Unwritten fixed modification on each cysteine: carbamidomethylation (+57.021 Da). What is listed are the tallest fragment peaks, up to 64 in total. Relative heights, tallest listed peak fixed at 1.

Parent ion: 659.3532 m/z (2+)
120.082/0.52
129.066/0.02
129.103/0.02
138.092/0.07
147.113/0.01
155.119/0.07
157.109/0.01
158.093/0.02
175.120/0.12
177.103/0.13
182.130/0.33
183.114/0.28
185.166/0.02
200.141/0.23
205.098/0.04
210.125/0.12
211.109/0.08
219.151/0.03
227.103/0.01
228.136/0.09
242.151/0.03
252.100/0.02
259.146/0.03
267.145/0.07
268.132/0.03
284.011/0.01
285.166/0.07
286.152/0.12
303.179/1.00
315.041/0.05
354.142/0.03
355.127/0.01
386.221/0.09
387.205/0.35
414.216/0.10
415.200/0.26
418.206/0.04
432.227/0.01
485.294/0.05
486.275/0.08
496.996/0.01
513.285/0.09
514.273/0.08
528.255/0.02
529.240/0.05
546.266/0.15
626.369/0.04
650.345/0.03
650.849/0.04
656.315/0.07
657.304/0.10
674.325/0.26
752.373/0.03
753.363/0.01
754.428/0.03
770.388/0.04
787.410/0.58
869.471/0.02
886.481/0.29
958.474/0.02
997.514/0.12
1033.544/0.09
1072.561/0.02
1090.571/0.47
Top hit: QVGFVLQQDQR (confidence 99%)
Calculated mass: 1316.6837 Da
Precursor neutral mass: 1316.692 Da
Interpreted peaks: 303.179 -> y2; 787.410 -> y6; 120.082 -> immonium F; 1090.571 -> y9; 886.481 -> y7; 674.325 -> y5; 415.200 -> b4-17; 200.141 -> a2; 546.266 -> y4; 177.103 -> int. GF-28; 175.120 -> y1; 997.514 -> b9-18; 286.152 -> y2-17; 210.125 -> b2-18; 414.216 -> b4-18; 657.304 -> y5-17; 513.285 -> b5-18; 228.136 -> b2; 1033.544 -> y8; 514.273 -> b5-17; 211.109 -> b2-17; 267.145 -> b3-18; 285.166 -> y2-18; 656.315 -> y5-18; 529.240 -> y4-17; 626.369 -> b6-18; 205.098 -> int. GF; 418.206 -> y3; 770.388 -> y6-17; 650.849 -> p-18(2+) M+1; 650.345 -> p-18(2+); 242.151 -> int. LQ; 754.428 -> b7-18; 268.132 -> b3-17; 158.093 -> y1-17; 1072.561 -> y9-18; 528.255 -> y4-18; 432.227 -> b4; 157.109 -> y1-18

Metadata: Organism(s): Homo sapiens. Fragmentation mode: HCD.